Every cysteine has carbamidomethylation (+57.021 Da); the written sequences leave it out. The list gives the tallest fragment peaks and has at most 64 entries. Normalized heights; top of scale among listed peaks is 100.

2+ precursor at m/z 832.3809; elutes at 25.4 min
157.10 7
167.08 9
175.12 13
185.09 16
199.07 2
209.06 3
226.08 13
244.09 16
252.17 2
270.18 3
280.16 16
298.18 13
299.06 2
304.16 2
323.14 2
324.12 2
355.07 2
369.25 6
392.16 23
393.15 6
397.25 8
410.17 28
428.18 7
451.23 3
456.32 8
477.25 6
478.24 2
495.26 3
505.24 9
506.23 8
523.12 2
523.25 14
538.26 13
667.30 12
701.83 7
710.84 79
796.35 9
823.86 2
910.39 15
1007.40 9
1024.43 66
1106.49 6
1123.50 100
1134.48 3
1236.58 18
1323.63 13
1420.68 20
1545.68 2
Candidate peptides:
  ENPSIVNNEESFER (prob. 99%)
Modified residues: none
Monoisotopic mass: 1662.7485 Da
Precursor mass error: -0.8 ppm
Explained intensity: 85%
Bond coverage: 12 of 13
Protein: Laminin EGF-like domain-containing protein (NEZAVI_LOCUS1048, A0A9P0GXG3)
Species: Nezara viridula
Observed mass: 1662.747 Da
Matched peaks:
157.10 7 PS-CO internal
167.08 9 PS-H2O internal
175.12 13 y_1
185.09 16 PS internal
199.07 2 unassigned
209.06 3 unassigned
226.08 13 b_2-H2O
244.09 16 b_2
252.17 2 unassigned
270.18 3 unassigned
280.16 16 PSI-H2O internal
298.18 13 PSI internal
299.06 2 unassigned
304.16 2 y_2
323.14 2 b_3-H2O
324.12 2 b_3-NH3
355.07 2 unassigned
369.25 6 unassigned
392.16 23 unassigned
393.15 6 unassigned
397.25 8 PSIV internal
410.17 28 b_4-H2O
428.18 7 b_4
451.23 3 y_3
456.32 8 unassigned
477.25 6 unassigned
478.24 2 unassigned
495.26 3 unassigned
505.24 9 unassigned
506.23 8 unassigned
523.12 2 unassigned
523.25 14 b_5-H2O
538.26 13 y_4
667.30 12 y_5
701.83 7 y_12-H2O++
710.84 79 y_12++
796.35 9 y_6
823.86 2 precursor-NH3++
910.39 15 y_7
1007.40 9 y_8-NH3
1024.43 66 y_8
1106.49 6 y_9-NH3
1123.50 100 y_9
1134.48 3 unassigned
1236.58 18 y_10
1323.63 13 y_11
1420.68 20 y_12
1545.68 2 unassigned

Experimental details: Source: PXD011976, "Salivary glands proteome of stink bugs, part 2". Species: Nezara viridula. The sample: material: salivary glands; sex and stage: mature female; extract: soluble protein extract, trypsin digest. Enzyme used for proteolysis: trypsin. Mass spectrometer used: Q Exactive Plus.